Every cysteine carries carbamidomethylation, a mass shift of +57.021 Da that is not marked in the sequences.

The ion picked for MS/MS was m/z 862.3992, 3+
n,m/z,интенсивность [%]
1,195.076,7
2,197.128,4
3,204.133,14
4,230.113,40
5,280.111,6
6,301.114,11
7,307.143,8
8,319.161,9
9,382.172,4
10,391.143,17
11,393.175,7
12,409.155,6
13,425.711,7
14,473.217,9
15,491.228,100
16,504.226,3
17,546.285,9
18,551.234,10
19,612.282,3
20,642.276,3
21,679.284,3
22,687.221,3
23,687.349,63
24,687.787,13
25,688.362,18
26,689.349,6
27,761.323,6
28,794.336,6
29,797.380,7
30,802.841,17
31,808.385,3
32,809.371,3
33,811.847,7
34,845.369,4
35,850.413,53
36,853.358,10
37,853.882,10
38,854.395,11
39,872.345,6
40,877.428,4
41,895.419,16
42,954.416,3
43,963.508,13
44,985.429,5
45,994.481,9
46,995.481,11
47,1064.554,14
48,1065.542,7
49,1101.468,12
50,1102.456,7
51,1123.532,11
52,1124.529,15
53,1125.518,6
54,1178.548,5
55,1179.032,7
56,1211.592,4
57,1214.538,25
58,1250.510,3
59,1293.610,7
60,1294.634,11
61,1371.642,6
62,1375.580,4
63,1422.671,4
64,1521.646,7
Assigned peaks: 307.14 [y2]; 491.23 [y4]; 687.35 [y6]; 850.41 [y7]; 425.71 [y7(2+)]; 963.51 [y8]; 1064.55 [y9]; 1371.64 [y11]; 1178.55 [y19(2+)]; 230.11 [b2]; 393.18 [b3]; 1101.47 [b9]; 551.23 [b9(2+)]; 1214.54 [b10]; 687.79 [b11(2+)]; 1521.65 [b12]; 761.32 [b12(2+)]; 811.85 [b13(2+)]; 473.22 [y4-H2O]; 954.42 [b8-H2O]; 679.28 [b11-NH3(2+)]; 802.84 [b13-H2O(2+)]; 197.13 [PV internal]; 391.14 [CFT-H2O internal]; 409.16 [CFT internal]
Potential peptides:
  TQYAEQHNEICFTIYPVPSCK (near certain, 99%)
PTMs: only the fixed ones
Chemical formula: C114H169N29O36S2
Monoisotopic mass: 2584.1726 Da
Precursor error: +1.2 ppm
Intensity explained: 61%
Protein: Vitellogenin (PSYICH_LOCUS4178, A0A9P0GBI9)
Taxon: Psylliodes chrysocephalus
Measured neutral mass: 2584.176 Da
Residues the ladder does not order: T1-Q2, A4-E9, P16-V17, P18-S19, C20-K21

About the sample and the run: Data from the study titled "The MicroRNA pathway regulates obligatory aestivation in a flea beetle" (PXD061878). The sample is from Psylliodes chrysocephalus. Sample conditions: material: whole body, adult females (pool of 4). Digestion was done with trypsin. How were the spectra acquired? On Q Exactive, using HCD.